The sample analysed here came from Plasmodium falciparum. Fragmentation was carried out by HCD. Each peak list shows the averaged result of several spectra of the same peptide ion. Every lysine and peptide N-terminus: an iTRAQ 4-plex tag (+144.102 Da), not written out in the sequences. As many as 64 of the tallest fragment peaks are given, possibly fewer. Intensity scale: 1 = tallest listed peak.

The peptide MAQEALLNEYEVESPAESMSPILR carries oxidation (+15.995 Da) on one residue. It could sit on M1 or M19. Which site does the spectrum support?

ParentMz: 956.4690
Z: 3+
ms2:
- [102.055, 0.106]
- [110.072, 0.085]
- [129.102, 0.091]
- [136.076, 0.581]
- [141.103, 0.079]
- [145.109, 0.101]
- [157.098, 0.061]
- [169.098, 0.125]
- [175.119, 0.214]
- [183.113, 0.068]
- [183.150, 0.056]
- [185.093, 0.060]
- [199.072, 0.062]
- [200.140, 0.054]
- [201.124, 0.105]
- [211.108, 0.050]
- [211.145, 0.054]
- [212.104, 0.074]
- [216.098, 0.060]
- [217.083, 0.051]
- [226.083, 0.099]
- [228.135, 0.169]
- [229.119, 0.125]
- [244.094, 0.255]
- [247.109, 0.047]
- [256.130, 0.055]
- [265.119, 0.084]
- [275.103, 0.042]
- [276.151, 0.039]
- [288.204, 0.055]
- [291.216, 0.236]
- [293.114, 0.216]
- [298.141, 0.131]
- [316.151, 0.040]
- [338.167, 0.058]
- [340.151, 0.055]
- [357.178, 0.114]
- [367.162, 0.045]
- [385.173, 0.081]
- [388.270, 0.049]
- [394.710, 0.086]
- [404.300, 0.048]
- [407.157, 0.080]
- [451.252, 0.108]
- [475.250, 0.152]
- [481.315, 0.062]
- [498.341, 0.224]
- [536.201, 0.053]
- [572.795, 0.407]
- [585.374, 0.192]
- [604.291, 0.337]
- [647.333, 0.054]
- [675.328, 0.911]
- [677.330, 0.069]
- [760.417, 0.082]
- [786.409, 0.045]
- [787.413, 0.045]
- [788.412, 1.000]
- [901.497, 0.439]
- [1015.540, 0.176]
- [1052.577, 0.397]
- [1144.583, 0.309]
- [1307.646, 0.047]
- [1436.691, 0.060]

MAQEALLNEYEVESPAESM[Oxidation]SPILR, with M19 as the site. Ion(s) b5 at 675.328, b6 at 788.412 and b7 at 901.497: match for M19, no match for M1.

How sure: very strong
What each peak is: 175.119 y1, 288.204 y2, 498.341 y4, 585.374 y5, 276.151 b1, 475.250 b3, 604.291 b4, 675.328 b5, 788.412 b6, 901.497 b7, 1015.540 b8, 1144.583 b9, 1307.646 b10, 1436.691 b11, 481.315 y4-NH3, 1052.577 y10-CH4SO, 647.333 a5, 760.417 a6, 141.103 PA-CO internal, 157.098 SP-CO internal, 169.098 PA internal, 183.150 PI-CO internal, 185.093 SP internal, 199.072 ES-H2O internal, 200.140 LN-CO internal, 201.124 EV-CO internal, 211.108 EV-H2O internal, 211.145 PI internal, 216.098 NE-CO internal, 217.083 ES internal, 226.083 NE-H2O internal, 228.135 LN internal, 229.119 EV internal, 244.094 NE internal, 256.130 SPA internal, 265.119 EY-CO internal, 275.103 EY-H2O internal, 293.114 EY internal, 298.141 PAE internal, 316.151 VES internal, 357.178 LNE internal, 385.173 ESPA internal, 407.157 NEY internal, 536.201 NEYE internal, 102.055 immonium E, 136.076 immonium Y, 145.109 intact tag